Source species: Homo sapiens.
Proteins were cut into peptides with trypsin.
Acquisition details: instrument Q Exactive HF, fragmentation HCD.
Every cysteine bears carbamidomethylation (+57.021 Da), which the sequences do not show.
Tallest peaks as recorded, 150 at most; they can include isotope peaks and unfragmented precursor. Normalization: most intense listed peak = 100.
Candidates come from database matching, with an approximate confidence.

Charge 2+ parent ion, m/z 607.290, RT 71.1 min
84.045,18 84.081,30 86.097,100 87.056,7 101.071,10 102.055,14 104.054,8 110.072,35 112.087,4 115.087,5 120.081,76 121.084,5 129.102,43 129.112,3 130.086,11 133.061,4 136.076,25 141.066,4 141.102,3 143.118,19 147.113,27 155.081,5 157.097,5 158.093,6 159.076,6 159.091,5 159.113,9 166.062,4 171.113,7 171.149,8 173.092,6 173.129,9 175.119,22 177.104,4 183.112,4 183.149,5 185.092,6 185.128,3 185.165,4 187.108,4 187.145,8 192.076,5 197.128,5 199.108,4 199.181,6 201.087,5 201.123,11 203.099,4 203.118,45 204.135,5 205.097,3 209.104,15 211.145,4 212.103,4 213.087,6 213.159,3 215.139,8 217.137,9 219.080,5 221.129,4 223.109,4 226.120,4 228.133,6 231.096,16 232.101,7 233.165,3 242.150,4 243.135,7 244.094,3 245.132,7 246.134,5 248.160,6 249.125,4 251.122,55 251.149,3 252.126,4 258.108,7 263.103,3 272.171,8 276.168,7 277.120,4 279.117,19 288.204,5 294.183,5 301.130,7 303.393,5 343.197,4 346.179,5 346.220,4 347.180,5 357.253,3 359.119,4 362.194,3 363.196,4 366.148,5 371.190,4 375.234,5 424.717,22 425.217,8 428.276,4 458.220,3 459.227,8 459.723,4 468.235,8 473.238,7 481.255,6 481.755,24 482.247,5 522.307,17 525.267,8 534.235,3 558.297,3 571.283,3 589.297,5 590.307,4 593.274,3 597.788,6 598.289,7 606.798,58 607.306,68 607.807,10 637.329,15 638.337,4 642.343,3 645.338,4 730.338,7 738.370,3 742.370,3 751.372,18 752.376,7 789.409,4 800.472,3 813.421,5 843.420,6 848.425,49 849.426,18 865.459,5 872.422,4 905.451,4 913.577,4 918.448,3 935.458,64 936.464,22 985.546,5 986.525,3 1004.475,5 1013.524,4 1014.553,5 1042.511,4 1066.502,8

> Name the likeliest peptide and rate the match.
FMSPNDFVTR - 99%

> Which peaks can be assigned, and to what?
175.119 y1, 276.168 y2, 375.234 y3, 522.307 y4, 637.329 y5, 751.372 y6, 848.425 y7, 424.717 y7^2+, 935.458 y8, 468.235 y8^2+, 1066.502 y9, 279.117 b2, 366.148 b3, 158.093 y1-17, 459.227 y8-18^2+, 459.723 y8-17^2+, 251.122 a2, 598.289 parent-18^2+, 87.056 immonium N, 104.054 immonium M, 112.087 immonium R-17, 120.081 immonium F, 129.112 immonium R, 121.084 immonium F isotope, 252.126 a2 isotope, 425.217 y7^2+ isotope, 638.337 y5 isotope, 752.376 y6 isotope, 849.426 y7 isotope, 936.464 y8 isotope